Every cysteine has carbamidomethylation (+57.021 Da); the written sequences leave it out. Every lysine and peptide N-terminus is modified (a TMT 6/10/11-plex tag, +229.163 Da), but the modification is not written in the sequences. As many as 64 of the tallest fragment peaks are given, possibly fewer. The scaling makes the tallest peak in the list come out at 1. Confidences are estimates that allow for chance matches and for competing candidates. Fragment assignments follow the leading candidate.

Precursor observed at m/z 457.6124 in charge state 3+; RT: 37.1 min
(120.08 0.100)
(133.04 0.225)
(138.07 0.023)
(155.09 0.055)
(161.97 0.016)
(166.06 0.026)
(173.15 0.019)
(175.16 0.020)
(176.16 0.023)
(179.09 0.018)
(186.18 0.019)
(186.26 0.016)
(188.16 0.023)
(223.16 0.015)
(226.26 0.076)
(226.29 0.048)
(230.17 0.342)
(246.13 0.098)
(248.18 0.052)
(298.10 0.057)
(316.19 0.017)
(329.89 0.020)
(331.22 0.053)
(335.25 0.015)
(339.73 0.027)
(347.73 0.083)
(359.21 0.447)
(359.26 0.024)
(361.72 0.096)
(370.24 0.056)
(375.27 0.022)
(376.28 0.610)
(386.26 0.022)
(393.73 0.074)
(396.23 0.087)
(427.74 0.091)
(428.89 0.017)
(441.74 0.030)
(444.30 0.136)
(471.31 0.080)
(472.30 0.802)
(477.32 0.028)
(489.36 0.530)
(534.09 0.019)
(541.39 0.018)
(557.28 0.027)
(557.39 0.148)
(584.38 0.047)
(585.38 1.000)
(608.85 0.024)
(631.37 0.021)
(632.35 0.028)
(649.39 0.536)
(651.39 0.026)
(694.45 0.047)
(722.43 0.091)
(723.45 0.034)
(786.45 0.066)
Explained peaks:
133.04	imm C(cam)
230.17	whole tag
298.10	int(HC)
331.22	a1
359.21	b1
361.72	b4^2
376.28	y1
393.73	y4^2
441.74	b5^2
444.30	a2
472.30	b2
489.36	y2
557.39	a3
585.38	b3
649.39	y3
722.43	b4
786.45	y4
Sequence: EILHCLK 0.99
PTMs: only the fixed ones
Calculated mass: 1369.8157 Da
Mass error: -0.3 ppm
Backbone bonds with an ion: 6 of 6
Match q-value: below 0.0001
Protein: RNA cytosine C(5)-methyltransferase NSUN2 (NSUN2, Q08J23)
Taxon: Homo sapiens
Measured neutral mass: 1369.815 Da
Residues whose order the peaks leave open: none

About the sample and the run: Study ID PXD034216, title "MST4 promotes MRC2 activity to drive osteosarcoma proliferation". In terms of species, the sample is from Homo sapiens. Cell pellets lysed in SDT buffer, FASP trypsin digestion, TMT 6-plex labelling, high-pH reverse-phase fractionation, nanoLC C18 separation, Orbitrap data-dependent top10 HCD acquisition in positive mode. Peptides were generated by digestion with trypsin. MS instrument: Orbitrap Fusion | fragmentation: HCD.